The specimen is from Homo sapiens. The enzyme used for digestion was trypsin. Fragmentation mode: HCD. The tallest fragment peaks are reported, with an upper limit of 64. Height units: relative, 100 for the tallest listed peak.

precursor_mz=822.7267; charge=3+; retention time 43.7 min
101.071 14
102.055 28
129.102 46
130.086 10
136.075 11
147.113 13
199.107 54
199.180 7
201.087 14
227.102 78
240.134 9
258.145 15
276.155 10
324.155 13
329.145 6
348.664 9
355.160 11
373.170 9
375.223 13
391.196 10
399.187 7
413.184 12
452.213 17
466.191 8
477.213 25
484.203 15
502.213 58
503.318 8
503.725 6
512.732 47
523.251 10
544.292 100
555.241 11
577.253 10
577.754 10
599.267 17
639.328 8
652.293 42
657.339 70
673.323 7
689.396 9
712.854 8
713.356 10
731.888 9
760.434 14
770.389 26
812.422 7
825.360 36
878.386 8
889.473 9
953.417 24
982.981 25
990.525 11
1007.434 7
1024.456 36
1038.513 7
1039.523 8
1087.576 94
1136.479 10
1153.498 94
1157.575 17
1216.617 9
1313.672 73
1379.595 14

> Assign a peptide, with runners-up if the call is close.
1. KEDEPPEQAEPEPTEAWKVEK (99%)

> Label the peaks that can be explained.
{"101.071": "Q immonium", "102.055": "E immonium", "129.102": "y1-H2O", "130.086": "y1-NH3", "147.113": "y1", "199.107": "int(PT)", "201.087": "int(AE)", "227.102": "int(EP)", "240.134": "b2-H2O", "258.145": "b2", "276.155": "y2", "324.155": "int(EPP)", "329.145": "int(EQA)", "348.664": "b6²⁺", "355.160": "b3-H2O", "373.170": "b3", "375.223": "y3", "399.187": "int(PTEA)", "413.184": "b7²⁺", "452.213": "int(PPEQ)", "477.213": "b8²⁺", "484.203": "b4-H2O", "502.213": "b4", "503.318": "y4", "503.725": "b9-H2O²⁺", "512.732": "b9²⁺", "523.251": "int(PPEQA)", "544.292": "y9²⁺", "555.241": "int(PEQAE)", "577.253": "b10²⁺", "577.754": "b10²⁺ isotope", "599.267": "b5", "652.293": "int(PPEQAE)", "657.339": "y11²⁺", "689.396": "y5", "712.854": "y12-H2O²⁺", "713.356": "int(PTEAWK)", "760.434": "y6", "825.360": "b7", "889.473": "y7", "953.417": "b8", "982.981": "y17²⁺", "990.525": "y8", "1007.434": "b9-NH3", "1024.456": "b9", "1087.576": "y9", "1136.479": "b10-NH3", "1153.498": "b10", "1216.617": "y10", "1313.672": "y11", "1379.595": "b12"}

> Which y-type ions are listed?
y1, y2, y3, y4, y5, y6, y7, y8, y9, y10, y11 and y17.

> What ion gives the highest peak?
The signal at m/z 544.292 is annotated y9²⁺: the last 9 residues (PTEAWKVEK), charge 2+.